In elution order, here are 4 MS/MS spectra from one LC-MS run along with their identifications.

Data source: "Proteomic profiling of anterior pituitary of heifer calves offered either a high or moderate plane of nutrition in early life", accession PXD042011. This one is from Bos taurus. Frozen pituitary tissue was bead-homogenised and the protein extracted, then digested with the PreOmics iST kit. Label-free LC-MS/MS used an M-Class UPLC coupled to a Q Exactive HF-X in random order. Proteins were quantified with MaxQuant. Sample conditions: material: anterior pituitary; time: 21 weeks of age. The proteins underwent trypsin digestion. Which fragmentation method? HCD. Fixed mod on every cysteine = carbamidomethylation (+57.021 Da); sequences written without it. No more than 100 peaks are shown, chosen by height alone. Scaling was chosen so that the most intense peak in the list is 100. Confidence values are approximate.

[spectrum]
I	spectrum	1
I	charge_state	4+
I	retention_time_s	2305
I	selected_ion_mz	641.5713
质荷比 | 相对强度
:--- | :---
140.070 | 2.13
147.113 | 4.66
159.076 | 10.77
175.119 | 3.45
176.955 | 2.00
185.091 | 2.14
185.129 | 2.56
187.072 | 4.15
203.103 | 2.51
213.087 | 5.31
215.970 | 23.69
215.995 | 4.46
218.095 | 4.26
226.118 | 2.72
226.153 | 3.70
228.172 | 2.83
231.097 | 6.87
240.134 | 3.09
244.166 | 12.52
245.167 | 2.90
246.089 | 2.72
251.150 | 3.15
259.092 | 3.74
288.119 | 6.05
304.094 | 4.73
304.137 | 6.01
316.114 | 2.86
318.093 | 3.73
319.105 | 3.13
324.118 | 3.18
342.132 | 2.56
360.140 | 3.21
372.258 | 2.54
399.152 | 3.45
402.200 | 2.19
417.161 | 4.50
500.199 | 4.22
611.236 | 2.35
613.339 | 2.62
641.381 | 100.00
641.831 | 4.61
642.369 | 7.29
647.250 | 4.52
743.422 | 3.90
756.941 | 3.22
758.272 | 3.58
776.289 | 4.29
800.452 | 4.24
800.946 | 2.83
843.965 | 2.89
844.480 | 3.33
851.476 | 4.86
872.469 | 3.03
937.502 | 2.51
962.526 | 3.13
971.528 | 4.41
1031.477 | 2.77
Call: TGEETEETSSSNLVKVEELEKPK
P(correct): 99%
Peak identities:
ion	m/z
y1	147.11
b2	159.08
y2-H2O	226.15
y2	244.17
y2 isotope	245.17
y4 2+	251.15
b3	288.12
GEE internal	316.11
EET internal	360.14
y3	372.26
b4-H2O	399.15
SSNL internal	402.20
b4	417.16
b5-H2O	500.20
b6	647.25
y6	743.42
y13 2+	756.94
b7-H2O	758.27
b7	776.29
y14 2+	800.45
y15 2+	843.97
y7	872.47
y8	971.53

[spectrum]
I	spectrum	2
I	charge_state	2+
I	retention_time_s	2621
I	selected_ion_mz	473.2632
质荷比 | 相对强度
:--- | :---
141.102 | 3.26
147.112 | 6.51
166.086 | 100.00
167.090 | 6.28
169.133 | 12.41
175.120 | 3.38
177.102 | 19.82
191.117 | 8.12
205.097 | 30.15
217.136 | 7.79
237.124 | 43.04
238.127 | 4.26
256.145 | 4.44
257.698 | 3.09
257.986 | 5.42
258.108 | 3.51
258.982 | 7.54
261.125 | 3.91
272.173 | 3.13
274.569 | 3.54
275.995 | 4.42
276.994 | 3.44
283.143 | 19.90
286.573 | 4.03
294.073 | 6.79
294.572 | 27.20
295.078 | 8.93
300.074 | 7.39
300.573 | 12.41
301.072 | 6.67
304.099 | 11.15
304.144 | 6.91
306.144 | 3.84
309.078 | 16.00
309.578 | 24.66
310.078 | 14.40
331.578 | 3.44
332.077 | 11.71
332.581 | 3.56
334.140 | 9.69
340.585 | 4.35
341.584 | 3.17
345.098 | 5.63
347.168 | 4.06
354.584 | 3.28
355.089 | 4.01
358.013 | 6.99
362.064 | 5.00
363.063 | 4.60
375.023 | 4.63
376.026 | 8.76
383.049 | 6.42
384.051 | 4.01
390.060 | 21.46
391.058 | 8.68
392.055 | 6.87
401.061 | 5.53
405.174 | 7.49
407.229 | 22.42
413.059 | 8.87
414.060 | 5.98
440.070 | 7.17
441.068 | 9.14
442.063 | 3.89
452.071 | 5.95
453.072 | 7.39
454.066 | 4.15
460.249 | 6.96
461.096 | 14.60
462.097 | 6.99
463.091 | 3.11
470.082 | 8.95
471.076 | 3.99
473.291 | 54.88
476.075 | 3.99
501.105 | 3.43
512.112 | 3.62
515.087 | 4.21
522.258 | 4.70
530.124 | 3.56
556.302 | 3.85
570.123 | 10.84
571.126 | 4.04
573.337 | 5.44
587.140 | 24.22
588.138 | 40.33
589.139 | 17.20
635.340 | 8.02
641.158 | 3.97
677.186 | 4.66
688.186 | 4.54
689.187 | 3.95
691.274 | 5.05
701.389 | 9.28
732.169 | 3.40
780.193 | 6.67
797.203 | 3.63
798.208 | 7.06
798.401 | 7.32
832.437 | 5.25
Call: IMQLLGDR
P(correct): 90%
Peak identities:
ion	m/z
y1	175.12
a2	217.14
y3	347.17
y4	460.25
y5-NH3	556.30
y5	573.34
y6	701.39
y7	832.44

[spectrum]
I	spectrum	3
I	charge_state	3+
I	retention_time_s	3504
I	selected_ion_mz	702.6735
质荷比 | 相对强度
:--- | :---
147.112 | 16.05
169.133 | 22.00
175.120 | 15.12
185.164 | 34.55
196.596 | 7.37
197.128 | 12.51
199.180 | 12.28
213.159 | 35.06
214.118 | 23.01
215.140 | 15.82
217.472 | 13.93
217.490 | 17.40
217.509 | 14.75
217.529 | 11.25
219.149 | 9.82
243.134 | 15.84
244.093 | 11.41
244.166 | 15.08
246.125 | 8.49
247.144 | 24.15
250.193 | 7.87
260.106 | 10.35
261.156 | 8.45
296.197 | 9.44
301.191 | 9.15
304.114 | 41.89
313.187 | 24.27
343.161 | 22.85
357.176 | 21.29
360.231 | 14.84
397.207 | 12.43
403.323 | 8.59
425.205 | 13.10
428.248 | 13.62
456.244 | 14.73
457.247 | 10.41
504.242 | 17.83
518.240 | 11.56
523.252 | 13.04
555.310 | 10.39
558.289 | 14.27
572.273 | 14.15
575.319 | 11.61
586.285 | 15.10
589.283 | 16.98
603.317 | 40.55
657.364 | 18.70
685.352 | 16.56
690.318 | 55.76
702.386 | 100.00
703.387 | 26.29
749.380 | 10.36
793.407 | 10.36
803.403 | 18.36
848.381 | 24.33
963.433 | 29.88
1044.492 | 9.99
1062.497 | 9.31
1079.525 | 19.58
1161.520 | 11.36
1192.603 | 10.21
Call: ESAGPVSGYPVVCITACNPK
P(correct): 90%
Peak identities:
ion	m/z
y1	147.11
y2	244.17
PVV internal	296.20
PVSGY internal	504.24
y4	518.24
b6-H2O	523.25
y10-H2O 2+	572.27
y5	589.28
y6	690.32
y7	803.40
b9	848.38
y8	963.43
b11	1044.49
y9	1062.50

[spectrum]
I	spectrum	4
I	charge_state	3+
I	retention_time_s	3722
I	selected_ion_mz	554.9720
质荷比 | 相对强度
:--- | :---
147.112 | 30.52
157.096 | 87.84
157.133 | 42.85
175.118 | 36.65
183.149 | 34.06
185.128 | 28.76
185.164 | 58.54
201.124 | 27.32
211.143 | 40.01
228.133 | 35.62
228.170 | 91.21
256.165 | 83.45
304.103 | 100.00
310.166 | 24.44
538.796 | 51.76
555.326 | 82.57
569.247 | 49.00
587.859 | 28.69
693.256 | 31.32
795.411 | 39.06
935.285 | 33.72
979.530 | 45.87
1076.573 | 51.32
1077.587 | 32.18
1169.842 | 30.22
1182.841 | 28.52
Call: GVVLSMPPIINGNHSK
P(correct): 90%
Peak identities:
ion	m/z
y1	147.11
b2	157.10
a3	228.17
b3	256.17
y10 2+	538.80
y9	979.53
y10	1076.57